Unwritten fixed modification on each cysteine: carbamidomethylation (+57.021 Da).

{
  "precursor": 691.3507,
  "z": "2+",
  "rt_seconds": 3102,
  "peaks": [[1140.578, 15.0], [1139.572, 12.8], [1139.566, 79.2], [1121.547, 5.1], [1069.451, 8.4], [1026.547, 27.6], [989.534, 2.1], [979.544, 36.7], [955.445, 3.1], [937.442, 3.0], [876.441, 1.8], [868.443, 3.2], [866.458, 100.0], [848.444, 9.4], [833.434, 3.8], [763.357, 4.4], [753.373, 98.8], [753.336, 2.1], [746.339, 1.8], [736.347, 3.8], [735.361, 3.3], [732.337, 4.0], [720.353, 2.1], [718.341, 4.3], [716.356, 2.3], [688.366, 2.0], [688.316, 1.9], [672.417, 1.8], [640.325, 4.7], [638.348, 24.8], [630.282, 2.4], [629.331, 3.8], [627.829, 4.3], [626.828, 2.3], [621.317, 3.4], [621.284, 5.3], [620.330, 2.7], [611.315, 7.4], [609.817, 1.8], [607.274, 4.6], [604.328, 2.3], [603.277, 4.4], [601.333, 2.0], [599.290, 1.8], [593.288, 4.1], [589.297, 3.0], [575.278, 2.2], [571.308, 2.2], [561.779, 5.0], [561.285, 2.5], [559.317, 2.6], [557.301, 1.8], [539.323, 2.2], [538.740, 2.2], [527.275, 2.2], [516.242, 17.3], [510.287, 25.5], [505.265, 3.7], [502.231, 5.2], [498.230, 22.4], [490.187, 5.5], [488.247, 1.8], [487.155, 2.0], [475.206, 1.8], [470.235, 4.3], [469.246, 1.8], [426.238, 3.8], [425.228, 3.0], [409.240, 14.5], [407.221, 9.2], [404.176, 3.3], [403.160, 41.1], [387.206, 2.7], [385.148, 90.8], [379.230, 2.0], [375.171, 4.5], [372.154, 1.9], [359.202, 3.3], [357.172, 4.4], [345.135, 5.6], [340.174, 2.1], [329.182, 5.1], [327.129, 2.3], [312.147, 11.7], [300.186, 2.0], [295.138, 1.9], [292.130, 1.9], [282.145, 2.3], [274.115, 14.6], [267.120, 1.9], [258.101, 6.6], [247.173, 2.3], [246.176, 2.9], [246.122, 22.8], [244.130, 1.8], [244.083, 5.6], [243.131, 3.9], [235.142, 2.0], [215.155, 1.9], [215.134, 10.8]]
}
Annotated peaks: 246.176 = y2, 409.240 = y3, 510.287 = y4, 638.348 = y5, 753.373 = y6, 866.458 = y7, 979.544 = y8, 1139.572 = y9, 626.828 = y10++, 243.131 = b2, 403.160 = b3, 516.242 = b4, 629.331 = b5, 620.330 = y5-H2O, 621.317 = y5-NH3, 735.361 = y6-H2O, 736.347 = y6-NH3, 848.444 = y7-H2O, 425.228 = y7-NH3++, 1121.547 = y9-H2O, 561.285 = y9-H2O++, 561.779 = y9-NH3++, 385.148 = b3-H2O, 498.230 = b4-H2O, 611.315 = b5-H2O, 955.445 = b8-H2O, 215.134 = a2, 375.171 = a3, 488.247 = a4, 601.333 = a5, 327.129 = internal DQT-H2O, 345.135 = internal DQT, 357.172 = internal LDQ, 502.231 = internal CLLD, 1140.578 = y9 13C
Sequences that fit:
#1 EICLLDQTYVK 99%
Modified residues: only the fixed ones
Elemental formula: C61H100N14O20S
Share of listed intensity explained: 64%

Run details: For digestion, trypsin was used.